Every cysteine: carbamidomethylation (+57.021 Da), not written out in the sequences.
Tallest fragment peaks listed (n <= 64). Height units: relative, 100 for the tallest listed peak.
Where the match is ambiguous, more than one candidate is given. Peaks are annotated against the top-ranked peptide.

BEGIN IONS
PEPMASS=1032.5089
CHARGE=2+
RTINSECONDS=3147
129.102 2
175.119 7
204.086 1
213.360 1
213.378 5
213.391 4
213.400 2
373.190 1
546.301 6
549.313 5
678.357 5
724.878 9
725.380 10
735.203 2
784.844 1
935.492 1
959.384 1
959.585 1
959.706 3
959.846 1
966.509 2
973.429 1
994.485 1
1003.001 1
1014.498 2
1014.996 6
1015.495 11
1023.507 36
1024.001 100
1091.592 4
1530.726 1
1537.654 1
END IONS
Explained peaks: 175.119 y1; 549.313 y4; 678.357 y5; 935.492 y7; 1091.592 y8; 546.301 y8++; 724.878 y11++; 373.190 b3; 973.429 b8; 1023.507 parent-H2O++; 1024.001 parent-NH3++; 725.380 y11++ M+1
Match: QLMQDELDRKEEQVFR
ID confidence: 0.90
Competing matches: none close
Calculated mass: 2063.0106 Da
Share of listed intensity explained: 78%
Bond coverage: 7 of 15
Protein's organism: Mus musculus
Measured neutral mass: 2063.003 Da
Residues the ladder does not order: Q1-M3, Q4-D5, E6-D8, K10-E11, Q13-F15

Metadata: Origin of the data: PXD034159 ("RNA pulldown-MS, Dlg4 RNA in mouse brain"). Sampled organism(s): Mus musculus. Recorded for this sample: material: brain lysate; extract: RNA pulldown eluate (biotin elution). Digested with trypsin. Data were collected on Q Exactive HF.